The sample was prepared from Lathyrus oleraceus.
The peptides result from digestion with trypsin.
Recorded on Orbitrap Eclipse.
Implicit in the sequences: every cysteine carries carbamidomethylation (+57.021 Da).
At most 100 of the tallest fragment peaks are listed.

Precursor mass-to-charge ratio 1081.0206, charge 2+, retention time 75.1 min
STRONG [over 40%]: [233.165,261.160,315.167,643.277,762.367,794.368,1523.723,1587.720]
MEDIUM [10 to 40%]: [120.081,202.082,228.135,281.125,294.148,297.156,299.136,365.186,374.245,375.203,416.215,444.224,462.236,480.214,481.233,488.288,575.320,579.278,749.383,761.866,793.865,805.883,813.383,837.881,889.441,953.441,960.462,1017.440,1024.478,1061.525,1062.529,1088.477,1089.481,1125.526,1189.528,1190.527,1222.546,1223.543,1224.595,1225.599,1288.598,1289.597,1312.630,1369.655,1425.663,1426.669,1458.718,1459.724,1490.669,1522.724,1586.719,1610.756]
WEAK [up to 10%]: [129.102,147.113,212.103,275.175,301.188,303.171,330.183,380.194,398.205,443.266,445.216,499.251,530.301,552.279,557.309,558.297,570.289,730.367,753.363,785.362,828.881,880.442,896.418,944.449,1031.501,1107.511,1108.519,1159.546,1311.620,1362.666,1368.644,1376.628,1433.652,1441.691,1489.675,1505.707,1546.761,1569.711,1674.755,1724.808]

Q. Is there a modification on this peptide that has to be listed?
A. Yes, it carries oxidation on M14 and oxidation on M20.

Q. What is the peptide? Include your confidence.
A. LFINSPGGSVTAGM(+15.99)GIYDAM(+15.99)K
ID confidence: firm, 99%

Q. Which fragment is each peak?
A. 147.113 y(1) | 294.148 y(2) | 365.186 y(3) | 480.214 y(4) | 643.277 y(5) | 813.383 y(7) | 1017.440 y(9) | 1088.477 y(10) | 1189.528 y(11) | 1288.598 y(12) | 1489.675 y(15) | 1586.719 y(16) | 793.865 y(16)++ | 1024.478 y(20)++ | 261.160 b(2) | 374.245 b(3) | 488.288 b(4) | 575.320 b(5) | 129.102 y(1)-H2O | 301.188 y(3)-CH4SO | 416.215 y(4)-CH4SO | 579.278 y(5)-CH4SO | 749.383 y(7)-CH4SO | 896.418 y(8)-CH4SO | 953.441 y(9)-CH4SO | 1125.526 y(11)-CH4SO | 1224.595 y(12)-CH4SO | 1311.620 y(13)-CH4SO | 1368.644 y(14)-CH4SO | 1425.663 y(15)-CH4SO | 1522.724 y(16)-CH4SO | 761.866 y(16)-CH4SO++ | 557.309 b(5)-H2O | 558.297 b(5)-NH3 | 233.165 a(2) | 202.082 internal GGS | 212.103 internal PGG | 281.125 internal NSP-H2O | 297.156 internal INS-H2O | 299.136 internal NSP | 315.167 internal INS | 375.203 internal FIN | 398.205 internal PGGSV | 462.236 internal FINS | 499.251 internal PGGSVT | 120.081 imm. F | 1089.481 y(10) isotope | 1190.527 y(11) isotope | 1225.599 y(12)-CH4SO isotope | 1289.597 y(12) isotope | 1312.630 y(13)-CH4SO isotope | 1369.655 y(14)-CH4SO isotope | 1426.669 y(15)-CH4SO isotope

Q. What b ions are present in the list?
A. b2, b3, b4 and b5.

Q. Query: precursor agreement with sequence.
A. Theory gives m/z 1081.0188; the error is then +1.6 ppm.

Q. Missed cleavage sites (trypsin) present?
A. No missed cleavages.